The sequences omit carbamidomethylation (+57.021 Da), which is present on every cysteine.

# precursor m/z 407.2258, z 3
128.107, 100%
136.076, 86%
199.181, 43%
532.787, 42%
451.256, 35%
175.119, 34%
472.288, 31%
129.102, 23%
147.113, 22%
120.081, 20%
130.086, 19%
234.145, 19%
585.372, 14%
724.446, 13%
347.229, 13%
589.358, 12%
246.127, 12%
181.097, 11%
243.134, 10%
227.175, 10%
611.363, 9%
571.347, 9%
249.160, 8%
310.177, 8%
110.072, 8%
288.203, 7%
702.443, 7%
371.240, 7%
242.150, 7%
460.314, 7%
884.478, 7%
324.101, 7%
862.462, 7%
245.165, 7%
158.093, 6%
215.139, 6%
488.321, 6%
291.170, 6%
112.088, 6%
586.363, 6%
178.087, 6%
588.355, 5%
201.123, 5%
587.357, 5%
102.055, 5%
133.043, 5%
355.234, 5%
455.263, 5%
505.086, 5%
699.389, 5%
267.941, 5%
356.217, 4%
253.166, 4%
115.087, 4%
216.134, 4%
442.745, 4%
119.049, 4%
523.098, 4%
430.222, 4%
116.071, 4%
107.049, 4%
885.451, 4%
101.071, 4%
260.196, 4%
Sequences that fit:
1. [Acetyl]-LYCLRPSLR | 0.99
Molecular formula: C54H90N16O14S; Monoisotopic mass: 1218.6543 Da; Bond coverage: 6 of 8; From protein: Outer dense fiber protein 1 (ODF1, Q14990); Protein's organism: Homo sapiens; Residues the ladder does not order: L4-R5, P6-S7
Fragment ions:
y(1) 175.119
y(2) 288.203
y(4) 472.288
y(6)^2 371.240
y(7)^2 451.256
y(8)^2 532.787
y(1)-NH3 158.093
y(4)-NH3 455.263
y(5)-NH3 611.363
y(6)-NH3 724.446
y(7)-NH3 884.478
y(7)-NH3^2 442.745
a(1) 128.107
a(2) 291.170
int(SL) 201.123
int(YC) 324.101
int(CLR) 430.222
immonium R-NH3 112.088
immonium C(cam) 133.043
immonium Y 136.076

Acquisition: The origin of the sample is Homo sapiens. Experimental condition: material: ejaculated spermatozoa. Protease used: trypsin. Method used for fragmentation: HCD.